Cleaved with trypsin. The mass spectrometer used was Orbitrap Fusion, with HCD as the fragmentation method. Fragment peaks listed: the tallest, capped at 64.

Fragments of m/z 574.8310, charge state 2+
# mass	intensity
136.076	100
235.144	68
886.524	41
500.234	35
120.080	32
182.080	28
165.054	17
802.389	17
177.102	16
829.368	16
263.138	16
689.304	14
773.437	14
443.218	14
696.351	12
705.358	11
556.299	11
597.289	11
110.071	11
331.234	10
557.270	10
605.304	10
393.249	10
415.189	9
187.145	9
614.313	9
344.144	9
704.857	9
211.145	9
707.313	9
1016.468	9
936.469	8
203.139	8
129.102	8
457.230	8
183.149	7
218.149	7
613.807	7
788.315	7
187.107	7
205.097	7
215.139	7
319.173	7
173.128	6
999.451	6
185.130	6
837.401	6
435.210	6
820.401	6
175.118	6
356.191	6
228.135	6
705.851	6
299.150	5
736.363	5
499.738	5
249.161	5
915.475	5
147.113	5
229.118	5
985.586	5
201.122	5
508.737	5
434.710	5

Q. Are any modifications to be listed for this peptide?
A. No.

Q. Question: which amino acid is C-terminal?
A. Lysine, symbol K.

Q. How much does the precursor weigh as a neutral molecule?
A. 1147.647 Da [(m/z − 1.00728) × 2].

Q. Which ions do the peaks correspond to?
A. 147.113 = y1, 218.149 = y2, 331.234 = y3, 773.437 = y7, 886.524 = y8, 985.586 = y9, 263.138 = b2, 129.102 = y1-H2O, 201.122 = y2-NH3, 235.144 = a2, 344.144 = LDD internal, 457.230 = LDDL internal, 136.076 = immonium Y

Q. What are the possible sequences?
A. YVLDDLVIAK
ID confidence: 0.99

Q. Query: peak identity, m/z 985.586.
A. The ion at m/z 985.586 is y9, corresponding to the last 9 residues (VLDDLVIAK), charge 1+.